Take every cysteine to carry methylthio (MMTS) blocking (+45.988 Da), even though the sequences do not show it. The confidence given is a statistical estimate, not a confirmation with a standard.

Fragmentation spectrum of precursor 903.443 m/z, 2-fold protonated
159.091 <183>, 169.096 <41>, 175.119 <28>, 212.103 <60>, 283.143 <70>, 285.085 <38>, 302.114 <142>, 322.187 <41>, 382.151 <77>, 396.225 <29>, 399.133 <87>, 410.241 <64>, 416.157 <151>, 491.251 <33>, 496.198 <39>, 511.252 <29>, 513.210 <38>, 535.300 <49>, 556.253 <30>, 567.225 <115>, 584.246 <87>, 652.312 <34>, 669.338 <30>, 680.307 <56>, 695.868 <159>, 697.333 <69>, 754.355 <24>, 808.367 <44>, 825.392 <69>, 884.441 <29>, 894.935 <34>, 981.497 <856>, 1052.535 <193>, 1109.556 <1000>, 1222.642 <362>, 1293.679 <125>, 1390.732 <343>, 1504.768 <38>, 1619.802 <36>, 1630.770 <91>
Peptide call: WDNPALGAPWYNVFR (near certain, 99%)
Theoretical neutral mass: 1804.8685 Da
Backbone bonds with an ion: 12 of 14
Stretches of unproven order: W10-Y11, N12-V13
What each peak is:
159.091 <183> = imm. W, 169.096 <41> = int PA, 175.119 <28> = y1, 212.103 <60> = int NP, 283.143 <70> = int NPA, 285.085 <38> = ?, 302.114 <142> = b2, 322.187 <41> = y2, 382.151 <77> = ?, 396.225 <29> = int NPAL, 399.133 <87> = b3-NH3, 410.241 <64> = int PALGA, 416.157 <151> = b3, 491.251 <33> = y7²⁺, 496.198 <39> = ?, 511.252 <29> = ?, 513.210 <38> = b4, 535.300 <49> = y4, 556.253 <30> = a5, 567.225 <115> = b5-NH3, 584.246 <87> = b5, 652.312 <34> = ?, 669.338 <30> = a6, 680.307 <56> = b6-NH3, 695.868 <159> = y12²⁺, 697.333 <69> = b6, 754.355 <24> = b7, 808.367 <44> = b8-NH3, 825.392 <69> = b8, 884.441 <29> = y6, 894.935 <34> = p-NH3²⁺, 981.497 <856> = y7, 1052.535 <193> = y8, 1109.556 <1000> = y9, 1222.642 <362> = y10, 1293.679 <125> = y11, 1390.732 <343> = y12, 1504.768 <38> = y13, 1619.802 <36> = y14, 1630.770 <91> = ?

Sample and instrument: Protease for the digest: trypsin. The measurements were made on LTQ Orbitrap Elite.